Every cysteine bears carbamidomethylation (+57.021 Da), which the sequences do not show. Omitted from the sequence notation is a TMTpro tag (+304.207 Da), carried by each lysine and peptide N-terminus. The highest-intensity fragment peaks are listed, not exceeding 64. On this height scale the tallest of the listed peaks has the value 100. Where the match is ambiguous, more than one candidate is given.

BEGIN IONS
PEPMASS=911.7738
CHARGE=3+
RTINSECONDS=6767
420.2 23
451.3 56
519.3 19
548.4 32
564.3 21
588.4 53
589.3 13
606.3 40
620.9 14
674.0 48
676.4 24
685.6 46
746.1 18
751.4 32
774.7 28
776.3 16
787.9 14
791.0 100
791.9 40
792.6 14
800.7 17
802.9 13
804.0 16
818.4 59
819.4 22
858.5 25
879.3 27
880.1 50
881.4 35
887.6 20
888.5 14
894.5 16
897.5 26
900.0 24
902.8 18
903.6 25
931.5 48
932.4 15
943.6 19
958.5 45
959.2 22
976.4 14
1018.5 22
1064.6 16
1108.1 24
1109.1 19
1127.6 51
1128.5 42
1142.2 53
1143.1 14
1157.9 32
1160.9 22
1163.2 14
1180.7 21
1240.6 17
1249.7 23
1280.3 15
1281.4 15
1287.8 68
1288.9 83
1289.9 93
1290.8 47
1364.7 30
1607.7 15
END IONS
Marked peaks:
  451.3 y1 +K
  588.4 y2 +H
  751.4 y3 +Y
  1127.6 y6 +SEC
  564.3 y6++
  1240.6 y7 +I
  620.9 y7++
  685.6 y8++ +E
  858.5 y11++ +CAD
  958.5 y13++ +LS
  1108.1 y16++ +SPD
  1157.9 y17++ +V
  420.2 b1 +D
  519.3 b2 +V
  606.3 b3 +S
  818.4 b5 +PD
  931.5 b6 +L
  1018.5 b7 +S
  1249.7 b9 +CA
  1364.7 b10 +D
  804.0 b12++ +EI
  1142.2 b17++
  894.5 y4-NH3
  674.0 b10-H2O++
  1064.6 y15++ or b16-H2O++
  589.3 y2 isotope
  819.4 b5 isotope
  932.4 b6 isotope
  1128.5 y6 isotope
Interpretation: DVSPDLSCADEISECYHK, very high, 99%
Molecular formula: C103[13C]14H183N25[15N]4O41S2; Share of listed intensity explained: 47%; Cleavages seen: 13 of 17; Order taken from the database: P4-D5, C8-A9, S13-C15

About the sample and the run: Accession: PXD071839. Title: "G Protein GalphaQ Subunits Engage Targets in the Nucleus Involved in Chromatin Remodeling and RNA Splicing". The sample was obtained from Homo sapiens. The sample: strain: HEK293A; material: cells; extract: streptavidin pulldown of biotinylated proteins; multiplexed conditions: Galphaq(Q209L)-TurboID, Galphaq(wild type)-TurboID, TurboID-CaaX control. Proteolysis was carried out with trypsin. The fragmentation method was CID, and the measurements were made on Orbitrap Fusion. Fragment m/z values are accurate only to about 0.5.